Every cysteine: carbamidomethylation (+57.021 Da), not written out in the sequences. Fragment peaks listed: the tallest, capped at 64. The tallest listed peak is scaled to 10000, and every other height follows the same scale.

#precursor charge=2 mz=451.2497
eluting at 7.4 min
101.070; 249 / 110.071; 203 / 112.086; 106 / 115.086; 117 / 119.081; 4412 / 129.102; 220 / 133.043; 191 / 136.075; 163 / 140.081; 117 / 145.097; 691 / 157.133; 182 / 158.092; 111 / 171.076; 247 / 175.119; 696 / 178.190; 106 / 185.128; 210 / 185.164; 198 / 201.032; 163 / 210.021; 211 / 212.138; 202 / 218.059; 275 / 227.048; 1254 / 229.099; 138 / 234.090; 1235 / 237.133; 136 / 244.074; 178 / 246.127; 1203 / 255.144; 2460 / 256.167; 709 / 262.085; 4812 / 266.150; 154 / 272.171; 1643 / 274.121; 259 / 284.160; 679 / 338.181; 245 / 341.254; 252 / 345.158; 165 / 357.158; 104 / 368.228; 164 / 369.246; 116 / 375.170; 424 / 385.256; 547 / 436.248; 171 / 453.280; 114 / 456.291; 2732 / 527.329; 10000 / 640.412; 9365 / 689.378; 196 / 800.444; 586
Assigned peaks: 175.119 (y1 +R) | 272.171 (y2 +P) | 385.256 (y3 +I) | 456.291 (y4 +A) | 527.329 (y5 +A) | 640.412 (y6 +I) | 800.444 (y7 +C) | 262.085 (b2 +TC) | 375.170 (b3 +I) | 158.092 (y1-NH3) | 255.144 (y2-NH3) | 368.228 (y3-NH3) | 244.074 (b2-H2O) | 357.158 (b3-H2O) | 234.090 (a2) | 157.133 (IA-CO internal) | 185.128 (IA internal) | 246.127 (CI-CO internal) | 256.167 (IAA internal) | 274.121 (CI internal) | 345.158 (CIA internal) | 369.246 (IAAI internal) | 112.086 (imm(R-NH3)) | 133.043 (imm(C(cam)))
Candidate sequences:
1) TCIAAIPR (confidence 99%)
Mods: only the fixed ones
Formula: C38H68N12O11S
Theoretical neutral mass: 900.4851 Da
Intensity explained: 78%
Order not fixed by the main ion series: none

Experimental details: Enzyme: trypsin. Acquisition was done on Orbitrap Fusion Lumos.